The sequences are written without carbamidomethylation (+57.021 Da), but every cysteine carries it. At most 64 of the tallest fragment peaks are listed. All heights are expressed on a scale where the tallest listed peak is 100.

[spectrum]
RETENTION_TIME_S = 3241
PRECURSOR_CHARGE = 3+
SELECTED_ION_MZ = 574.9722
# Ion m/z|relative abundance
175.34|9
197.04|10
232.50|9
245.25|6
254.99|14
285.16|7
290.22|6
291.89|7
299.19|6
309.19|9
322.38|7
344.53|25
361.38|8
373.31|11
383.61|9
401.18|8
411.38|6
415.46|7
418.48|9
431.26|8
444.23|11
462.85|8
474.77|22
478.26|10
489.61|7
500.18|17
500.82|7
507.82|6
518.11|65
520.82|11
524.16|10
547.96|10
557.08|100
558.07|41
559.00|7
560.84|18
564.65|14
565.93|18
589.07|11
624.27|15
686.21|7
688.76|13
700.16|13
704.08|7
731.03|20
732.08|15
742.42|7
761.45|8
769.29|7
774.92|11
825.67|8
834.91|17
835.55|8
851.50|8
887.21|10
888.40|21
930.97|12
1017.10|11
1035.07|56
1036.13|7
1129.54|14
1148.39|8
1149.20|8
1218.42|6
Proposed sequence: FNDVIDALM[Oxidation]IPFGVR 99%
Modifications: oxidation on M9
Chemical formula: C79H123N19O22S
Calculated mass: 1721.8811 Da
Share of listed intensity explained: 42%
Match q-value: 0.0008
Protein's organism: Trichococcus patagoniensis
Observed mass: 1721.895 Da
Order not shown by the fragments: F1-V4, F12-V14
Peak annotations: 344.53 is y6++ | 418.48 is y7++ | 474.77 is y8++ | 478.26 is y4 | 518.11 is b9++ | 557.08 is y5-H2O | 558.07 is y5-H2O isotope | 565.93 is b10-H2O++ | 589.07 is b5 | 624.27 is y11++ | 686.21 is b6-H2O | 704.08 is b6 | 774.92 is b14++ | 835.55 is y7 | 888.40 is b8 | 1148.39 is b10

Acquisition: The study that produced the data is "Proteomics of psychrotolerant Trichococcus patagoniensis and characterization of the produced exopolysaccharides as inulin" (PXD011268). The specimen is from Trichococcus patagoniensis. Conditions of this sample: strain: DSM 18806T; material: cells; treatment: growth at 30 °C; extract: French press lysate, in-gel tryptic digest; fraction: gel slice a. enzyme=trypsin. Run on LTQ Orbitrap, fragmented with CID. MS2 resolution: low (0.5 m/z tolerance).